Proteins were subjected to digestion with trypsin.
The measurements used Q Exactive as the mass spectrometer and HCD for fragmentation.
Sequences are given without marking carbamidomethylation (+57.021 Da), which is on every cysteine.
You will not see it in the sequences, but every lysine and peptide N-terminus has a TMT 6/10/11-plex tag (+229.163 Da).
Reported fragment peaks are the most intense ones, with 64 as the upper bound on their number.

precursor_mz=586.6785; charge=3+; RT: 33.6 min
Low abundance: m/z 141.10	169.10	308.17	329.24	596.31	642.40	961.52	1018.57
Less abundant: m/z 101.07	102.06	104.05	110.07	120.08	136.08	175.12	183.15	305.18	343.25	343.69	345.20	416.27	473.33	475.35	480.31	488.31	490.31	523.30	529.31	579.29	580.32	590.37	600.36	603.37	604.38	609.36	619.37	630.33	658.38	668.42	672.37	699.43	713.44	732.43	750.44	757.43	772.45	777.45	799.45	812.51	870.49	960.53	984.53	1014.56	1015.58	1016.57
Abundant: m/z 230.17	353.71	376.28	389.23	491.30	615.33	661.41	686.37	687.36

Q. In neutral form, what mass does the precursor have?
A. Take the m/z, subtract 1.00728, multiply what remains by 3, and you get 1757.014 Da.

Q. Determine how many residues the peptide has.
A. Its length is 13 residues.

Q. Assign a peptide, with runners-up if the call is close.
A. EAQGALANIAVDK
Certainty: confident, 99%

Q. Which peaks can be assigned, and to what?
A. y1 (376.28) | y2 (491.30) | y3 (590.37) | y4 (661.41) | b4 (615.33) | b5 (686.37) | b6 (799.45) | b7 (870.49) | b8 (984.53) | imm. Q (101.07) | imm. E (102.06) | tag ion (230.17)

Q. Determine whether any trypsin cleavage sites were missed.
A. No site was missed.